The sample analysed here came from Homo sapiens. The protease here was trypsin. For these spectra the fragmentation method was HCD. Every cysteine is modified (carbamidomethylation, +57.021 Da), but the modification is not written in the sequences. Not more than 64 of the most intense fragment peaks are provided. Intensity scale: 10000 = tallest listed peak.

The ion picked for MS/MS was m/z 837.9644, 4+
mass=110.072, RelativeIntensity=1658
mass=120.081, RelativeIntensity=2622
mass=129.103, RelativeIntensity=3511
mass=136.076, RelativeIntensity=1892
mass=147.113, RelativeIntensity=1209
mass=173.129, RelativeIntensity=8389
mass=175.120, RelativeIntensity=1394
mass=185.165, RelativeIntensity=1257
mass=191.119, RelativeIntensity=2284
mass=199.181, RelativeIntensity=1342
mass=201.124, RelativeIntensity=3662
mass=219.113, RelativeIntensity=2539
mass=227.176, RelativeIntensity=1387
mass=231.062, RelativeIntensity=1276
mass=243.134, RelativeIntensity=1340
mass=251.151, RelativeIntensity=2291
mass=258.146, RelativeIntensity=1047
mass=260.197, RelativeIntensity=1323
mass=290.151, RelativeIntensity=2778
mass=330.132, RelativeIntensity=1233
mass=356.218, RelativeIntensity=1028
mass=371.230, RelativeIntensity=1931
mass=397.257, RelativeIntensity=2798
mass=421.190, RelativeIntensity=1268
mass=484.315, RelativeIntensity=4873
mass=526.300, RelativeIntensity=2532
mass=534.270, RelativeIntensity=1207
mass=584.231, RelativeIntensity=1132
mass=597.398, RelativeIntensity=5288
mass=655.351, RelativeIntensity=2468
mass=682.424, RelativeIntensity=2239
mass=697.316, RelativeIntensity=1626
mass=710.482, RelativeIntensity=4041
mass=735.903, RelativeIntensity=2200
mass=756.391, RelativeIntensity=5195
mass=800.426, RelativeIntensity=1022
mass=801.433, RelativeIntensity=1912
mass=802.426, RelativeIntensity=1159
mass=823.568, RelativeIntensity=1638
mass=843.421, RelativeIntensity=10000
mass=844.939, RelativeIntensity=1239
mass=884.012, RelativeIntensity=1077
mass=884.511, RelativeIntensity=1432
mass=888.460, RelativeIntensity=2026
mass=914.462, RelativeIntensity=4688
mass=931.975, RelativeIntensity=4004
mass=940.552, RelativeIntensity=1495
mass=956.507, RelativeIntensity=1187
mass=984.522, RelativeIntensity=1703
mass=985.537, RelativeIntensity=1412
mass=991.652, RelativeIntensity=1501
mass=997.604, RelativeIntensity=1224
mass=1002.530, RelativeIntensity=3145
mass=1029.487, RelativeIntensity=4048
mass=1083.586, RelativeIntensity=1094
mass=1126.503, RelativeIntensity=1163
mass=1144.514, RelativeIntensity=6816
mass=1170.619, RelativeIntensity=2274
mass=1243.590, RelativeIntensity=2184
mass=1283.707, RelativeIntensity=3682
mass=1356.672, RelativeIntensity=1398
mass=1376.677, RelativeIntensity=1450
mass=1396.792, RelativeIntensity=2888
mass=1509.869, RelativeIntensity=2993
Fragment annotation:
* 147.11 = y1
* 260.20 = y2
* 397.26 = y3
* 526.30 = y4
* 655.35 = y5
* 756.39 = y6
* 843.42 = y7
* 914.46 = y8
* 1029.49 = y9
* 1144.51 = y10
* 1243.59 = y11
* 1356.67 = y12
* 201.12 = b2
* 800.43 = b7
* 1002.53 = b9
* 1170.62 = b11
* 1283.71 = b12
* 1396.79 = b13
* 1509.87 = b14
* 884.01 = b16 2+
* 940.55 = b17 2+
* 129.10 = y1-H2O
* 1126.50 = y10-H2O
* 984.52 = b9-H2O
* 173.13 = a2
* 199.18 = internal IL-CO
* 227.18 = internal IL
* 231.06 = internal DD
* 243.13 = internal EI
* 251.15 = internal LH
* 258.15 = internal KE
* 330.13 = internal VDD
* 356.22 = internal EII
* 371.23 = internal LKE
* 484.32 = internal LLKE
* 110.07 = H immonium
* 136.08 = Y immonium
* 884.51 = b16 2+ isotope
Call: TVYSVLHTTPAILLKEIILVDDASTEEHLK [0.99]
Mods: none; Molecular formula: C152H250N36O48; Theoretical neutral mass: 3347.8228 Da; Intensity explained: 67%; Backbone bonds with an ion: 21 of 29; Protein match: Polypeptide N-acetylgalactosaminyltransferase 6 (GALNT6, Q8NCL4)